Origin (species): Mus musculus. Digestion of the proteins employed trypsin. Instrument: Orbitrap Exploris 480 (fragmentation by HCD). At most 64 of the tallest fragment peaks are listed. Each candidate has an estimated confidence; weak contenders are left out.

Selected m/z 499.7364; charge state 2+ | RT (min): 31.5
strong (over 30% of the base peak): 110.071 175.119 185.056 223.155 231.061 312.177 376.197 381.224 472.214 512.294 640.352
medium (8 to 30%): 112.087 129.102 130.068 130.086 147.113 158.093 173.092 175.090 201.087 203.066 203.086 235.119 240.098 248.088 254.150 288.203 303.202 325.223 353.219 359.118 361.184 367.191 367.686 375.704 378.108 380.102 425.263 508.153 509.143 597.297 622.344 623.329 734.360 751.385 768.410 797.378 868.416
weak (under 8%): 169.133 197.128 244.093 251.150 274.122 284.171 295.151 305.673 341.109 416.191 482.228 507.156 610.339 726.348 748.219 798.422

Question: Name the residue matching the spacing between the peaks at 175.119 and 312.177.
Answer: A residue mass of 137.059, that of histidine (H), matches the observed gap of 137.058.

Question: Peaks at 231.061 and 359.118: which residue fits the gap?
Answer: The spacing of 128.057 matches glutamine (Q), whose residue mass is 128.059.

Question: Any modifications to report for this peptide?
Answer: No.

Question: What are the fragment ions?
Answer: 175.119: y1; 512.294: y4; 640.352: y5; 110.071: H immonium; 312.177: y2; 376.197: y6-NH3^2+; 223.155: internal LH-CO; 231.061: b2; 751.385: y6-NH3; 425.263: y3; 203.066: a2; 623.329: y5-NH3; 768.410: y6; 375.704: y6-H2O^2+; 359.118: b3; 112.087: R-NH3 immonium; 622.344: y5-H2O; 158.093: y1-NH3; 295.151: y2-NH3; 251.150: internal LH; 341.109: b3-H2O; 244.093: internal DQ

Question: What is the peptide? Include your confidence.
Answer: DDQQSLHR [almost certain, 99%]
Probably mixed in: MAAETDPHK (2+, m/z 500.23): 147.113: y1; 203.086: b2; 274.122: b3; 284.171: y2; 381.224: y3; 597.297: y5; 797.378: y7; 868.416: y8